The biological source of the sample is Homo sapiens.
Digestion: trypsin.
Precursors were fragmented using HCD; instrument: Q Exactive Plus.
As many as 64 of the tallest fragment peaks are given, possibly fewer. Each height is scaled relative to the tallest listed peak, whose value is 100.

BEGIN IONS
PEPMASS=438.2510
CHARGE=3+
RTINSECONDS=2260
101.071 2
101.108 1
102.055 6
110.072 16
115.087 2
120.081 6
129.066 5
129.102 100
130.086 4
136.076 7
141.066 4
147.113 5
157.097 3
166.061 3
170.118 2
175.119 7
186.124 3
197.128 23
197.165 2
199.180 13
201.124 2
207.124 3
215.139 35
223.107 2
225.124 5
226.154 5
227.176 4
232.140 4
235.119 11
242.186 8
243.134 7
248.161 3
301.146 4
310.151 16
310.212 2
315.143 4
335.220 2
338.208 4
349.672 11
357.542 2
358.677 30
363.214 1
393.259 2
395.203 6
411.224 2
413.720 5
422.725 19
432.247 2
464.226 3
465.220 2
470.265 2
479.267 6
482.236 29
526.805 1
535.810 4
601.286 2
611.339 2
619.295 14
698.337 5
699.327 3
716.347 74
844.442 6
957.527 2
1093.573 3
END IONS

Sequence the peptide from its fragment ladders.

Neutral mass 1311.731 Da (precursor m/z 438.2510, 3+).

y ladder from the C-terminus, baseline water + proton = 19.018:
y1 175.119: +156.101 = R
y2 232.140: +57.021 = G
y3 395.203: +163.063 = Y
y4 482.236: +87.033 = S
y5 619.295: +137.059 = H
y6 716.347: +97.052 = P
y7 844.442: +128.095 = K
y8 957.527: +113.085 = L/I
Spacing between the final y ion and MH+: 355.21 = an open gap

From these steps alone: [355.21]LKPHSYGR. L = Leu or Ile.

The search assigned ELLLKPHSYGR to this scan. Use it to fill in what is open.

Gap 355.21 -> ELL (355.211)
The peptide's calculated mass is 1311.730 Da.

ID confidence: near certain
Peak assignments: imm K 101.108 | a1 102.055 | imm H 110.072 | imm Y 136.076 | y1 175.119 | int(LL-CO) 199.180 | int(PH-CO) 207.124 | a2 215.139 | b2-H2O 225.124 | int(KP) 226.154 | int(LL) 227.176 | y2 232.140 | int(PH) 235.119 | int(LK) 242.186 | b2 243.134 | y5-H2O++ 301.146 | y5++ 310.151 | b3-H2O 338.208 | y6-H2O++ 349.672 | y9+++ 357.542 | y6++ 358.677 | int(KPH) 363.214 | y3 395.203 | y7-H2O++ 413.720 | y7++ 422.725 | prec-H2O+++ 432.247 | y4-H2O 464.226 | y8-H2O++ 470.265 | y8++ 479.267 | y4 482.236 | y9-H2O++ 526.805 | y9++ 535.810 | y5-H2O 601.286 | y5 619.295 | y6-H2O 698.337 | y6-NH3 699.327 | y6 716.347 | y7 844.442 | y8 957.527